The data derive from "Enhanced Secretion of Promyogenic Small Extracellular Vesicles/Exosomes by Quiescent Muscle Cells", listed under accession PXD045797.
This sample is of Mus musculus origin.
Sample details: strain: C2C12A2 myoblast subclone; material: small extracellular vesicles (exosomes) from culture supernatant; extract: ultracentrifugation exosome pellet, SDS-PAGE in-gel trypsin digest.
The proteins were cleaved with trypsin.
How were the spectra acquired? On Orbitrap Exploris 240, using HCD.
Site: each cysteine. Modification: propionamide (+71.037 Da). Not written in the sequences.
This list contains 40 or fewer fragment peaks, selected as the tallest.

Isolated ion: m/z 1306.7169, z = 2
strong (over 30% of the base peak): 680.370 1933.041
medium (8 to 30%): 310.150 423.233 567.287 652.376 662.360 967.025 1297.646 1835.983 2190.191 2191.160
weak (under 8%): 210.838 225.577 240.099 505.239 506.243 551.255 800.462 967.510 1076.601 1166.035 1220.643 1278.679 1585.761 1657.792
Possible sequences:
1) TAHISGLPPSTDFIVYLSGIAPSIR	0.90
Theoretical neutral mass: 2611.4010 Da
Precursor mass error: +7.0 ppm
Explained intensity: 74%
Backbone bonds with an ion: 7 of 24
Measured neutral mass: 2611.419 Da
Residues whose order the peaks leave open: T1-H3, S5-G6, P9-V15, Y16-L17, S18-R25
Peak identities: {"310.15": "b3", "423.23": "b4", "567.29": "b6", "652.38": "a7", "662.36": "b7-18", "680.37": "b7", "800.46": "y8", "967.03": "y18^2", "1076.60": "y10", "1835.98": "y17", "1933.04": "y18", "2190.19": "y21"}